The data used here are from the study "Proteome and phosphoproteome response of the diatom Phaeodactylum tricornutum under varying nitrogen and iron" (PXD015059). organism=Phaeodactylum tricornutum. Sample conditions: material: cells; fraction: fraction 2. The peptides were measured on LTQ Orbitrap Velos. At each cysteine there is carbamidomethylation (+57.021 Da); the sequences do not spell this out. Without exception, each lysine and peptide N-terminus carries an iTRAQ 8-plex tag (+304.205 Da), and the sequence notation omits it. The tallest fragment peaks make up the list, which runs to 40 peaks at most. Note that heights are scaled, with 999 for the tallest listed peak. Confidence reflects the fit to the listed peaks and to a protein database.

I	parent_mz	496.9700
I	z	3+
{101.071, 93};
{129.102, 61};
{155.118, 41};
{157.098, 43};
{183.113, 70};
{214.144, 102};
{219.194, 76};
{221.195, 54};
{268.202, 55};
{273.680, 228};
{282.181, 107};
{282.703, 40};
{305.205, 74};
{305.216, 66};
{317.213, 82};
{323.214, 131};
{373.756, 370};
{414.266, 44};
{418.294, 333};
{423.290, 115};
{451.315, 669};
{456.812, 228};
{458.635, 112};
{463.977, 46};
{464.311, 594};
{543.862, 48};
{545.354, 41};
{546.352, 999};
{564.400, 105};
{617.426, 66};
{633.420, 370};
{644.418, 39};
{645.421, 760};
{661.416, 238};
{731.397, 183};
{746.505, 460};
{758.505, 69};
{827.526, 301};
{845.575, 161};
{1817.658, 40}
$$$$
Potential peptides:
1. LQVIS[Phospho]LK [99%]
Molecular formula: C51[13C]14H118N15[15N]2O19P
Monoisotopic mass: 1487.8938 Da
Explained intensity: 76%
Bonds covered: 6 of 6
Peak identities: 451.315 -> y1, 564.400 -> y2, 282.703 -> y2²⁺, 731.397 -> y3, 418.294 -> b1, 546.352 -> b2, 645.421 -> b3, 758.505 -> b4, 633.420 -> y3-H3PO4, 317.213 -> y3-H3PO4²⁺, 746.505 -> y4-H3PO4, 373.756 -> y4-H3PO4²⁺, 845.575 -> y5-H3PO4, 423.290 -> y5-H3PO4²⁺, 827.526 -> b5-H3PO4, 617.426 -> a3, 464.311 -> prec-H3PO4³⁺, 101.071 -> Q immonium, 305.216 -> whole tag